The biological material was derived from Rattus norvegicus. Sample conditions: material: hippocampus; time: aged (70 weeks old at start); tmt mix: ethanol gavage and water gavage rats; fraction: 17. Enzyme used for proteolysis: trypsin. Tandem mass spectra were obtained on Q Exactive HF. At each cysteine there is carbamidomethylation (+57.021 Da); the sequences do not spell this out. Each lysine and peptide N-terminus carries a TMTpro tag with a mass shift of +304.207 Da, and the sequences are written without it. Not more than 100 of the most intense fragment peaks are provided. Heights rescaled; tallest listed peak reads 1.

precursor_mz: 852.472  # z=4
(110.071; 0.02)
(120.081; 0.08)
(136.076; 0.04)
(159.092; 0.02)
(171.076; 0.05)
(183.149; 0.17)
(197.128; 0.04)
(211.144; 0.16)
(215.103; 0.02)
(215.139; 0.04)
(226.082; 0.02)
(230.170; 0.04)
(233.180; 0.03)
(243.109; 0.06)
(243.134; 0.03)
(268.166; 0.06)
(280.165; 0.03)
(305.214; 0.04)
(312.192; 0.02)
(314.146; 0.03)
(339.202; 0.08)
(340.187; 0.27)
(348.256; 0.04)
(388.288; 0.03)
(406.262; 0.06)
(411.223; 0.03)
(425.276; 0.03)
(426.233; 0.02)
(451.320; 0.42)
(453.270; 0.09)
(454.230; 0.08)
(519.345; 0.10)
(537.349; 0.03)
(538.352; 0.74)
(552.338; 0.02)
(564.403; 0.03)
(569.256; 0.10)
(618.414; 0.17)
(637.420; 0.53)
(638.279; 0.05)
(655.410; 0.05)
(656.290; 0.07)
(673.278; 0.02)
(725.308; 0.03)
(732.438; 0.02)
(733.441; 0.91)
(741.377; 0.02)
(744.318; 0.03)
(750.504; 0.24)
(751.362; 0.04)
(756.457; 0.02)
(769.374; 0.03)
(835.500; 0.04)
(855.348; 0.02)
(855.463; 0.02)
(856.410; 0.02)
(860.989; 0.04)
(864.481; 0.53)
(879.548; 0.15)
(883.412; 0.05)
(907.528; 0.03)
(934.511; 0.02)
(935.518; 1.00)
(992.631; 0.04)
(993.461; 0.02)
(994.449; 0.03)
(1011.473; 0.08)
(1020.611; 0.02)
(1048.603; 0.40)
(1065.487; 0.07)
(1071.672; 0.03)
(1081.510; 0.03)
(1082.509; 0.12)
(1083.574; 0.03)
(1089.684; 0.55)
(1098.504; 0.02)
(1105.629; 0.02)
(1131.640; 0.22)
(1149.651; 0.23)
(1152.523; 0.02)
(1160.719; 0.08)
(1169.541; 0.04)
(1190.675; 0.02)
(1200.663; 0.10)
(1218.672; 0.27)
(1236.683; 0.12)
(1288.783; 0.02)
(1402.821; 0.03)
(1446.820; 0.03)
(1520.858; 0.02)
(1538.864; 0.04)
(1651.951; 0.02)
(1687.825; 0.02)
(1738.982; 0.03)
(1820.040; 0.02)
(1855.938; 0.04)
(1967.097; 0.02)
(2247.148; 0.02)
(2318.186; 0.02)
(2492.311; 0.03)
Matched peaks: 183.149 = int PL-CO, 197.128 = int LT-H2O, 211.144 = int PL, 215.103 = int VD, 215.139 = int LT, 243.109 = int NQ, 243.134 = int LE, 305.214 = intact tag, 314.146 = int NQA, 339.202 = int PLQ, 340.187 = int PLE, 406.262 = b1, 411.223 = int APLE, 426.233 = int SPLQ, 451.320 = y1, 453.270 = int PLEI, 454.230 = int PLQD, 519.345 = b2, 538.352 = y2, 552.338 = int PLEIV, 569.256 = int PLQDD, 618.414 = b3, 637.420 = y3, 656.290 = int PLQDDS, 733.441 = b4, 750.504 = y4, 864.481 = b5, 879.548 = y5, 907.528 = a6, 935.518 = b6, 992.631 = y6, 1020.611 = a7, 1048.603 = b7, 1071.672 = y7-H2O, 1089.684 = y7, 1131.640 = b8-H2O, 1149.651 = b8, 1160.719 = y8, 1218.672 = b9-H2O, 1236.683 = b9, 1288.783 = y9, 1402.821 = y10, 1446.820 = b11, 2247.148 = b18, 2318.186 = b19
Match: TLVDMALTSPLQDDSINQAPLEIVSK
Confidence: 99%
Mods: only the fixed ones
Calculated mass: 3405.8562 Da
Matched intensity: 81%
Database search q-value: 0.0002
Precursor neutral mass: 3405.859 Da
Order not fixed by the main ion series: P10-L11, Q12-I16